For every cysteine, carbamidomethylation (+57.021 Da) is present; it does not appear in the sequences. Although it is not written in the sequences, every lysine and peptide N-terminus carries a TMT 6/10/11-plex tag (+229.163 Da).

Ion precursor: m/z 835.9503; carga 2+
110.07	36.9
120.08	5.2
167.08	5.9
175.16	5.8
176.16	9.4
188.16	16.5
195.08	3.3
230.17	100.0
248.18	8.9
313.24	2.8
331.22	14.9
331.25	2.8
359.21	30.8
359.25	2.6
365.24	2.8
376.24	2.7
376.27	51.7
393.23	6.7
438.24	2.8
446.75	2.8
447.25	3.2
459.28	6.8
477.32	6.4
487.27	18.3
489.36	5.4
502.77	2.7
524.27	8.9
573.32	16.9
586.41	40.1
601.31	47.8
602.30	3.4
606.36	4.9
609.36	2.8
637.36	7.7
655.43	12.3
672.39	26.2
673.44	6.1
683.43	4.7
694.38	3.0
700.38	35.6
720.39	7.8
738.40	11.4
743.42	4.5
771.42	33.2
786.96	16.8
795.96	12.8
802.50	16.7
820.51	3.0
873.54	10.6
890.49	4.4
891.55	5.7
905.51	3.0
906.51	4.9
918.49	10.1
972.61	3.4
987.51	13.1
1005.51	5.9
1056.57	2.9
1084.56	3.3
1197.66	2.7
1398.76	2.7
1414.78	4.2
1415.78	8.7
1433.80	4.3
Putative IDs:
1) EQNVAFS(+79.97)PLK	near certain
Modifications: phosphorylation on S7; Molecular formula: C67[13C]8H122N15[15N]2O23P; Precursor error: +0.9 ppm; Intensity explained: 68%; Protein's organism: Homo sapiens; Observed mass: 1669.886 Da; Order not fixed by the main ion series: none
Interpreted peaks: 120.08 (imm F) | 230.17 (whole tag) | 331.22 (a1) | 359.21 (b1) | 359.25 (y1-NH3) | 376.27 (y1) | 459.28 (a2) | 487.27 (b2) | 489.36 (y2) | 573.32 (a3) | 586.41 (y3) | 601.31 (b3) | 655.43 (y4-H3PO4) | 672.39 (a4) | 700.38 (b4) | 743.42 (a5) | 771.42 (b5) | 786.96 (prec-H3PO4++) | 802.50 (y5-H3PO4) | 873.54 (y6-H3PO4) | 890.49 (a6) | 918.49 (b6) | 972.61 (y7-H3PO4) | 987.51 (b7-H3PO4) | 1084.56 (b8-H3PO4)

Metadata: Organism(s): Homo sapiens. Sample details: strain: KKU-100; material: biliary tract cancer cells; extract: IMAC phosphopeptide enrichment. Digestion enzyme: trypsin. Run on Q Exactive.